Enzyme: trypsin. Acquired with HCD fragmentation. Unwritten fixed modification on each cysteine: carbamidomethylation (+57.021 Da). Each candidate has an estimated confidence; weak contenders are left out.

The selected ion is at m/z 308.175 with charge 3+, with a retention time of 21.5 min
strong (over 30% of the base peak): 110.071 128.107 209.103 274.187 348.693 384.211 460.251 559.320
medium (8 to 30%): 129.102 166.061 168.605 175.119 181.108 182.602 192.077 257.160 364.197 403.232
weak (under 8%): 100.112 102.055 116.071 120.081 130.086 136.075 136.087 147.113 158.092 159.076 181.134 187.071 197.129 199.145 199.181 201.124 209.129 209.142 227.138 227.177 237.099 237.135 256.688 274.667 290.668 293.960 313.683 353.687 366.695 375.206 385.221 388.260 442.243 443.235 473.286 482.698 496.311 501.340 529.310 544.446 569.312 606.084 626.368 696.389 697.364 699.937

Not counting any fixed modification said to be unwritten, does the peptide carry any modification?
Yes. Mods: acetylation on the N-terminus.

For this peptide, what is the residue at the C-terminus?
Arginine, symbol R.

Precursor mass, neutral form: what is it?
921.503 Da [(m/z − 1.00728) × 3].

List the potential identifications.
[+42.0106]-LAHVGEVR (very strong, 99%)

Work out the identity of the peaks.
102.055 imm E | 110.071 imm H | 128.107 a1 | 158.092 y1-NH3 | 159.076 internal-GE-CO | 175.119 y1 | 181.108 internal-AH-CO | 182.602 b3++ | 187.071 internal-GE | 199.145 a2 | 209.103 internal-AH | 209.129 b2-H2O | 209.142 internal-HV-CO | 227.138 b2 | 237.135 internal-HV | 257.160 y2-NH3 | 274.187 y2 | 348.693 y6++ | 364.197 b3 | 375.206 y7-H2O++ | 384.211 y7++ | 385.221 y3-H2O | 403.232 y3 | 442.243 y4-H2O | 460.251 y4 | 559.320 y5

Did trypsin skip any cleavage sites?
Zero missed sites.